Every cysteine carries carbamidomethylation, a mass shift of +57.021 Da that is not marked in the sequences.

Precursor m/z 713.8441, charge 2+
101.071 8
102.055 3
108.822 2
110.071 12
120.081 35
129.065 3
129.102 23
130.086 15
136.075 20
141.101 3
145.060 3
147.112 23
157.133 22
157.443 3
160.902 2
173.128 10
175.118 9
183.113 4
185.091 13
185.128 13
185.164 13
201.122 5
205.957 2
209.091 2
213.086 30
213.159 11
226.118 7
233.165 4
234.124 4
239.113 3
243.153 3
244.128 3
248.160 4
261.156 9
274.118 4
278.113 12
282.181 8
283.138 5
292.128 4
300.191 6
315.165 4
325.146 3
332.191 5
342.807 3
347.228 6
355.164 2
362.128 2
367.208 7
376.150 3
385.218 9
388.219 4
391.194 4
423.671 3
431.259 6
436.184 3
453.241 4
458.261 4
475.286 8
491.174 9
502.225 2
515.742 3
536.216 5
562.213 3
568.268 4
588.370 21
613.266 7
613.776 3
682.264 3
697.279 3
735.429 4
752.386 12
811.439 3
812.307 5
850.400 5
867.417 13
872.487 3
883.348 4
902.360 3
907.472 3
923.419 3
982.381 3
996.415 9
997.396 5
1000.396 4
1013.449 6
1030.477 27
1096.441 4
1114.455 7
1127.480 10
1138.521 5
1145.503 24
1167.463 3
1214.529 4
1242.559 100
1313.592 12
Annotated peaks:
147.112: y1 +K
261.156: y2 +N
332.191: y3 +A
431.259: y4 +V
568.268: y5 +D(+21.98)
752.386: y7 +AL
867.417: y8 +D
1030.477: y9 +Y
515.742: y9^2
1145.503: y10 +D
1242.559: y11 +P
1313.592: y12 +A
185.128: b2 +LA
282.181: b3 +P
996.415: b9
129.102: y1-H2O
130.086: y1-NH3
244.128: y2-NH3
315.165: y3-NH3
1013.449: y9-NH3
1127.480: y10-H2O
613.266: y11-NH3^2
157.133: a2
185.091: internal PD-CO
213.086: internal PD
376.150: internal PDY
491.174: internal PDYD
562.213: internal PDYDA
136.075: imm. Y
Peptide candidates:
- LAPDYDALDVANK and a sodium ion in place of a proton (+21.982 Da), position not fixed by the fragments (90%)
Observed mass: 1425.674 Da

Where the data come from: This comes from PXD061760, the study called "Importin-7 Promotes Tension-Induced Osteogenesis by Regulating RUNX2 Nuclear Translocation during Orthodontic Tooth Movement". The sample was sourced from Rattus norvegicus. The proteins were cleaved with trypsin. Analysis was carried out on Q Exactive. Note that fragments of known charge are reported as if singly charged.